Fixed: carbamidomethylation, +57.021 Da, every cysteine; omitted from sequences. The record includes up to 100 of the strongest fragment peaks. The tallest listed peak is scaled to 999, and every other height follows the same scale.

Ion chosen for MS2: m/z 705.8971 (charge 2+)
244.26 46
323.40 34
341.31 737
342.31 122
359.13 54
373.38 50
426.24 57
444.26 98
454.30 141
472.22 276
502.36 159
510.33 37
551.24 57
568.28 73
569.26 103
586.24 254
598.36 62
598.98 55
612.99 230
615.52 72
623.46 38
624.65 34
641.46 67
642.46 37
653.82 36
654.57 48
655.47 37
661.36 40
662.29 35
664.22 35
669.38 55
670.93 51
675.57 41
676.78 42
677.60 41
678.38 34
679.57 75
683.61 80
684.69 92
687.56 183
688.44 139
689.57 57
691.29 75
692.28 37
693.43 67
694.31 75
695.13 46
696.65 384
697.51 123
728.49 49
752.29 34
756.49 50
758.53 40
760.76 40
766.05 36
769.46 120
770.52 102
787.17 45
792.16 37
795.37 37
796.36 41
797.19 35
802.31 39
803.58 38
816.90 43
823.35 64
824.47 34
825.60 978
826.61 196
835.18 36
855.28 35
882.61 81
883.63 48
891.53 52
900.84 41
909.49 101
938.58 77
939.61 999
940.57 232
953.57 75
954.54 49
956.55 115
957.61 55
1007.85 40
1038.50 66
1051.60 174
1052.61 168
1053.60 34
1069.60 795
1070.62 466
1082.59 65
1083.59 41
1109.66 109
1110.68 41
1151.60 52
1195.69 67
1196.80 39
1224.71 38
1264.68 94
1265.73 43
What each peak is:
373.38  y3+ +LLK
502.36  y4+ +E
615.52  y5+ +L
728.49  y6+ +L
825.60  y7+ +P
939.61  y8+ +N
1109.66  y10+ +GL
1224.71  y11+ +D
612.99  y11++
359.13  b4+
472.22  b5+ +L
586.24  b6+ +N
796.36  b8+ +PL
909.49  b9+ +L
1038.50  b10+ +E
1151.60  b11+ +L
1264.68  b12+ +L
598.36  y5-NH3+
454.30  b5-H2O+
568.28  b6-H2O+
569.26  b6-NH3+
891.53  b9-H2O+
444.26  a5+
696.65  precursor-H2O++
826.61  y7+ iso1
940.57  y8+ iso1
1110.68  y10+ iso1
1265.73  b12+ iso1
Possible peptides:
#1 DADGLNPLLELLK (99%)
PTMs: none; Formula: C63H107N15O21; Theoretical neutral mass: 1409.7766 Da; Mass error: +2.2 ppm; Explained intensity: 45%; Cleavages seen: 11 of 12; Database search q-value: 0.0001; Neutral mass: 1409.780 Da

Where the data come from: The material is from Magallana gigas. The peptides come from proteins digested with trypsin. Fragmentation mode: CID. Expect fragment mass errors of up to 0.5 m/z.